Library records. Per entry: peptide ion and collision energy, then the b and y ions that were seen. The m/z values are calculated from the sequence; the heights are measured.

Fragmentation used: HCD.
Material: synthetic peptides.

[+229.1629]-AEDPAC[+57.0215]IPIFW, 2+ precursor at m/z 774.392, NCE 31
BEGIN PEAKS
    205.097 [0.220] y(1)
    301.207 [0.010] b(1)
    352.166 [0.510] y(2)
    430.250 [0.040] b(2)
    545.277 [0.480] b(3)
    562.302 [0.250] y(4)
    642.330 [0.030] b(4)
    675.386 [0.010] y(5)
    713.367 [0.190] b(5)
    873.397 [0.910] b(6)
    986.481 [1.000] b(7)
    1083.534 [0.060] b(8)
    1196.618 [0.240] b(9)
    1343.687 [0.030] b(10)
END PEAKS

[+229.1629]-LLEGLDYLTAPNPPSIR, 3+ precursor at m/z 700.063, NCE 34
BEGIN PEAKS
    285.174 [0.110] y(5)++
    343.254 [0.040] b(1)
    390.722 [0.160] y(7)++
    426.240 [0.040] y(8)++
    456.338 [0.070] b(2)
    472.288 [0.050] y(4)
    569.341 [0.310] y(5)
    585.381 [0.110] b(3)
    642.402 [0.130] b(4)
    683.383 [0.050] y(6)
    755.486 [0.130] b(5)
    780.436 [1.000] y(7)
    851.473 [0.160] y(8)
    870.513 [0.900] b(6)
    952.521 [0.350] y(9)
    1033.577 [0.430] b(7)
    1065.605 [0.040] y(10)
    1146.661 [0.050] b(8)
END PEAKS

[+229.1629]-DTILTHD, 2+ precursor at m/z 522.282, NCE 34
BEGIN PEAKS
    134.045 [0.010] y(1)
    271.104 [1.000] y(2)
    345.197 [0.110] b(1)
    372.151 [0.250] y(3)
    446.245 [0.230] b(2)
    455.763 [0.130] b(6)++
    485.235 [0.040] y(4)
    559.329 [0.550] b(3)
    672.413 [0.640] b(4)
    773.461 [0.620] b(5)
END PEAKS

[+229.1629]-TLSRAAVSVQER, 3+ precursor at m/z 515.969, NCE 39
BEGIN PEAKS
    175.119 [1.000] y(1)
    304.162 [0.090] y(2)
    331.218 [0.320] b(1)
    344.221 [0.210] b(4)++
    379.740 [0.060] b(5)++
    415.258 [0.130] b(6)++
    432.220 [0.160] y(3)
    444.302 [0.410] b(2)
    464.793 [0.140] b(7)++
    508.309 [0.610] b(8)++
    531.289 [0.100] y(4)
    531.334 [0.130] b(3)
    551.802 [0.030] y(10)++
    557.843 [0.130] b(9)++
    608.344 [0.090] y(11)++
    618.321 [0.830] y(5)
    621.872 [0.160] b(10)++
    686.393 [0.150] b(11)++
    717.389 [0.400] y(6)
    788.426 [0.350] y(7)
    859.463 [0.480] y(8)
    928.578 [0.050] b(7)
    1015.610 [0.100] b(8)
    1114.678 [0.040] b(9)
    1215.680 [0.030] y(11)
END PEAKS

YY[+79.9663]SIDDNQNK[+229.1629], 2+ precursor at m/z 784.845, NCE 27
BEGIN PEAKS
    376.276 [0.360] y(1)
    407.100 [1.000] b(2)
    490.319 [0.600] y(2)
    494.132 [0.600] b(3)
    581.799 [0.100] y(8)++
    607.216 [0.210] b(4)
    618.377 [0.310] y(3)
    703.314 [0.050] y(9)++
    722.243 [0.250] b(5)
    732.420 [0.370] y(4)
    837.270 [0.120] b(6)
    847.447 [0.370] y(5)
    951.313 [0.070] b(7)
    962.474 [0.980] y(6)
    1075.558 [0.210] y(7)
    1079.372 [0.070] b(8)
    1162.590 [0.590] y(8)
    1193.415 [0.050] b(9)
END PEAKS

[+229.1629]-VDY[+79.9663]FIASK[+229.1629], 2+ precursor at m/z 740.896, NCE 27
BEGIN PEAKS
    329.239 [0.700] b(1)
    376.276 [0.330] y(1)
    444.266 [1.000] b(2)
    463.308 [0.670] y(2)
    534.345 [0.500] y(3)
    647.429 [0.130] y(4)
    687.295 [0.190] b(3)
    794.497 [0.200] y(5)
    834.364 [0.180] b(4)
    947.448 [0.290] b(5)
    1018.485 [0.360] b(6)
    1037.527 [0.560] y(6)
    1105.517 [0.110] b(7)
    1152.554 [0.520] y(7)
END PEAKS

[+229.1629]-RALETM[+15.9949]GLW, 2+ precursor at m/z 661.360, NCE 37
BEGIN PEAKS
    205.097 [0.983] y(1)
    318.181 [0.190] y(2)
    350.221 [0.328] b(4)++
    386.271 [0.138] b(1)
    400.745 [0.362] b(5)++
    457.308 [0.086] b(2)
    474.263 [0.552] b(6)++
    502.773 [1.000] b(7)++
    559.315 [0.293] b(8)++
    570.393 [0.138] b(3)
    699.435 [0.431] b(4)
    800.483 [0.293] b(5)
    947.518 [0.086] b(6)
    1004.540 [0.552] b(7)
    1117.624 [0.155] b(8)
END PEAKS

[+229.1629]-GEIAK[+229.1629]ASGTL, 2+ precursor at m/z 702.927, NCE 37
BEGIN PEAKS
    132.102 [0.040] y(1)
    233.150 [0.080] y(2)
    287.192 [0.250] b(1)
    290.171 [0.020] y(3)
    416.234 [1.000] b(2)
    479.310 [0.880] b(5)++
    514.829 [0.760] b(6)++
    529.318 [0.530] b(3)
    558.345 [0.730] b(7)++
    586.856 [0.700] b(8)++
    600.355 [0.460] b(4)
    637.379 [0.850] b(9)++
    805.498 [0.280] y(6)
    876.535 [0.320] y(7)
    989.619 [0.230] y(8)
    1118.662 [0.110] y(9)
END PEAKS

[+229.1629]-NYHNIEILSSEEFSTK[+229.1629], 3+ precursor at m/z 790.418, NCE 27
BEGIN PEAKS
    376.276 [0.231] y(1)
    379.693 [0.231] b(4)++
    436.235 [0.231] b(5)++
    477.323 [0.154] y(2)
    500.756 [1.000] b(6)++
    557.298 [0.769] b(7)++
    564.355 [0.385] y(3)
    613.840 [0.308] b(8)++
    657.356 [0.154] b(9)++
    711.424 [0.308] y(4)
    765.393 [0.077] b(11)++
    829.915 [0.231] b(12)++
    840.466 [0.231] y(5)
    969.509 [0.077] y(6)
    1056.541 [0.154] y(7)
    1143.573 [0.154] y(8)
    1256.657 [0.077] y(9)
END PEAKS